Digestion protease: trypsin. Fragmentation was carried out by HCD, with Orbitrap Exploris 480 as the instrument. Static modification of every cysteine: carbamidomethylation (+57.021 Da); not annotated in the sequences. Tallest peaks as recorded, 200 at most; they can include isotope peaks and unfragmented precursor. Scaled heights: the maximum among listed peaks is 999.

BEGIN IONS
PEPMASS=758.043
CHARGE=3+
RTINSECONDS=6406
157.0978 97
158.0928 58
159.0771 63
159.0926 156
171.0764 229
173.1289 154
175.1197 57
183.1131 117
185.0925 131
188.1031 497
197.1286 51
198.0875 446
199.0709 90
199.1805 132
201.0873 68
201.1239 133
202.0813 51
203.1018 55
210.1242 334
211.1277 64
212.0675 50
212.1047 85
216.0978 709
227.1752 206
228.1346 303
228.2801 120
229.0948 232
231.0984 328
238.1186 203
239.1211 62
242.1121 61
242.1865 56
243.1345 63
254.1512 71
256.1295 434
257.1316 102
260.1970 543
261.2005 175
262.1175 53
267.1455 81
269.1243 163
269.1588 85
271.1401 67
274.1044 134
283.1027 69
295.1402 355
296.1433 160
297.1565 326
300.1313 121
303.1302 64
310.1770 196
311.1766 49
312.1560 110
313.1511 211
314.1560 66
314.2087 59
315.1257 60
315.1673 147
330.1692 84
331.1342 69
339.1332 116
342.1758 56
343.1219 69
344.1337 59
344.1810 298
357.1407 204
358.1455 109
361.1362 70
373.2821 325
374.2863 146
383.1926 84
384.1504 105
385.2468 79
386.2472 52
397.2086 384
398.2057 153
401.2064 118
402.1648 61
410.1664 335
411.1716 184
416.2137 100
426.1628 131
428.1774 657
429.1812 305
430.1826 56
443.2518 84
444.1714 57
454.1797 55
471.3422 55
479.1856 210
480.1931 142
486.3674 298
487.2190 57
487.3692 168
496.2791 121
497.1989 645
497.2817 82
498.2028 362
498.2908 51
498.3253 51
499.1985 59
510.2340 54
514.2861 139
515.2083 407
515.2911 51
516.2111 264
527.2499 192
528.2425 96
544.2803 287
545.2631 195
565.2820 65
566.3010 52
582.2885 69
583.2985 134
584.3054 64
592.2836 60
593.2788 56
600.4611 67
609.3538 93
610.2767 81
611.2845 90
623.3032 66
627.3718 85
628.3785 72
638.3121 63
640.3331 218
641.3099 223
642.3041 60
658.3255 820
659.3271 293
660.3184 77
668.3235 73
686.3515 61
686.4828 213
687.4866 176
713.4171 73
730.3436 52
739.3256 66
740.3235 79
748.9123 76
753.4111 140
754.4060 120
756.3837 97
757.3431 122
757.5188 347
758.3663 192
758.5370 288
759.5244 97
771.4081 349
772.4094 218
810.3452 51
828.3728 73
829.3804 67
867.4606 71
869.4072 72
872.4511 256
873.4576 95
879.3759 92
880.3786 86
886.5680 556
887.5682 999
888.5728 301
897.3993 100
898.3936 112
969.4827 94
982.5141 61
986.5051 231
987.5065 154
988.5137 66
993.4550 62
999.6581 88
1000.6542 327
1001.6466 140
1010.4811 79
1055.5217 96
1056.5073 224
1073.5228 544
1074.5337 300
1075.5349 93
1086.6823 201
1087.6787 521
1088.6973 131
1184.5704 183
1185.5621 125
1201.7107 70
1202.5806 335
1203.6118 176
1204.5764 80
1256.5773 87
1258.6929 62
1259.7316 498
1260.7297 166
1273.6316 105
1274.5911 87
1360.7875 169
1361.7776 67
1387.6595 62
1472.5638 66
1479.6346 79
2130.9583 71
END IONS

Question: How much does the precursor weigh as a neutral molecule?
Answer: The m/z less the proton mass (1.00728), all multiplied by 3, is 2271.107 Da.

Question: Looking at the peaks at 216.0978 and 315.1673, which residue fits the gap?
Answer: Delta = 99.0695; match: valine (V) (residue mass 99.0684).

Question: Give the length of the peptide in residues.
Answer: The peptide has 20 residues.

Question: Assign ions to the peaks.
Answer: 310.1770 = y2, 397.2086 = y3, 544.2803 = y4, 658.3255 = y5, 771.4081 = y6, 872.4511 = y7, 986.5051 = y8, 1073.5228 = y9, 1202.5806 = y10, 1273.6316 = y11, 1387.6595 = y12, 686.3515 = y18^3, 216.0978 = b2, 315.1673 = b3, 416.2137 = b4, 545.2631 = b5, 969.4827 = y8-NH3, 1055.5217 = y9-H2O, 1056.5073 = y9-NH3, 1184.5704 = y10-H2O, 593.2788 = y10-NH3^2, 1256.5773 = y11-NH3, 198.0875 = b2-H2O, 199.0709 = b2-NH3, 297.1565 = b3-H2O, 398.2057 = b4-H2O, 527.2499 = b5-H2O, 640.3331 = b6-H2O, 641.3099 = b6-NH3, 753.4111 = b7-H2O, 867.4606 = b8-H2O, 188.1031 = a2, 300.1313 = int NNA, 303.1302 = int SNT, 312.1560 = int VTE-H2O, 330.1692 = int VTE, 342.1758 = int LNN, 344.1810 = int TEL, 402.1648 = int NAES, 443.2518 = int VTEL, 659.3271 = y5 isotope, 772.4094 = y6 isotope, 873.4576 = y7 isotope, 987.5065 = y8 isotope, 988.5137 = y8 2nd isotope, 1074.5337 = y9 isotope, 1075.5349 = y9 2nd isotope

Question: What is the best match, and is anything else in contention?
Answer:
1. NTVTELLNNAESNTINFSYK, 0.99